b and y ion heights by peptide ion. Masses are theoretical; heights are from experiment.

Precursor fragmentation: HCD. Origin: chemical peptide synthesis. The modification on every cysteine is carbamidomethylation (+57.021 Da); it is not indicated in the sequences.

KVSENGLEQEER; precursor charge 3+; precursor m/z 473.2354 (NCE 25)
* mz[690.31]=100.0 "y5"
* mz[615.31]=97.9 "b6"
* mz[561.26]=76.7 "y4"
* mz[433.20]=33.8 "y3"
* mz[728.39]=31.1 "b7"
* mz[304.16]=21.2 "y2"
* mz[175.12]=11.6 "y1"
* mz[308.16]=10.2 "b6 2+"
* mz[857.44]=7.7 "b8"
* mz[281.14]=6.9 "y4 2+"
* mz[279.65]=6.0 "b5 2+"
* mz[444.25]=5.5 "b4"
* mz[345.66]=5.2 "y5 2+"
* mz[558.29]=4.0 "b5"
* mz[228.17]=3.8 "b2"
* mz[402.20]=3.7 "y6 2+"
* mz[803.39]=3.1 "y6"
* mz[364.70]=2.6 "b7 2+"
* mz[429.22]=2.5 "b8 2+"
* mz[315.20]=1.9 "b3"
* mz[860.41]=1.8 "y7"
* mz[985.49]=1.2 "b9"
* mz[557.77]=1.0 "b10 2+"
* mz[487.73]=0.7 "y8 2+"
* mz[430.71]=0.6 "y7 2+"
* mz[493.25]=0.4 "b9 2+"
* mz[595.77]=0.4 "y10 2+"
* mz[974.45]=0.3 "y8"
* mz[645.30]=0.3 "y11 2+"
* mz[222.63]=0.2 "b4 2+"

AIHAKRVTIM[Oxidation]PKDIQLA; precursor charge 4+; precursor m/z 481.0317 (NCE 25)
* mz[530.98]=100.0 "b14 3+"
* mz[573.66]=72.1 "b15 3+"
* mz[569.33]=63.6 "b10 2+"
* mz[203.14]=58.1 "y2"
* mz[611.36]=30.5 "b16 3+"
* mz[493.28]=23.4 "b13 3+"
* mz[739.42]=14.8 "b13 2+"
* mz[681.91]=11.4 "b12 2+"
* mz[322.19]=9.3 "b3"
* mz[859.99]=8.7 "b15 2+"
* mz[495.81]=8.6 "b9 2+"
* mz[379.89]=7.8 "b10 3+"
* mz[393.22]=3.4 "b4"
* mz[185.13]=2.9 "b2"
* mz[1137.66]=2.7 "b10"
* mz[617.86]=2.5 "b11 2+"
* mz[439.27]=2.2 "b8 2+"
* mz[454.94]=2.0 "b12 3+"
* mz[521.32]=1.9 "b5"
* mz[990.62]=1.8 "b9"
* mz[579.67]=1.0 "y15 3+"
* mz[617.36]=1.0 "y16 3+"
* mz[388.75]=0.8 "b7 2+"
* mz[412.24]=0.7 "b11 3+"

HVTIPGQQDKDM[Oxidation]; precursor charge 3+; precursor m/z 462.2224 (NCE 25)
* mz[451.27]=100.0 "b4"
* mz[467.70]=36.0 "y8 2+"
* mz[524.20]=35.1 "y4"
* mz[652.26]=34.8 "y5"
* mz[237.13]=22.3 "b2"
* mz[605.34]=20.8 "b6"
* mz[166.05]=18.6 "y1"
* mz[338.18]=16.0 "b3"
* mz[274.66]=10.6 "b5 2+"
* mz[409.18]=10.3 "y3"
* mz[837.34]=8.3 "y7"
* mz[303.17]=8.0 "b6 2+"
* mz[281.08]=6.6 "y2"
* mz[733.40]=6.1 "b7"
* mz[326.63]=5.1 "y5 2+"
* mz[610.31]=5.0 "b11 2+"
* mz[367.20]=3.8 "b7 2+"
* mz[780.32]=3.0 "y6"
* mz[390.66]=2.6 "y6 2+"
* mz[431.23]=2.2 "b8 2+"
* mz[552.79]=1.3 "b10 2+"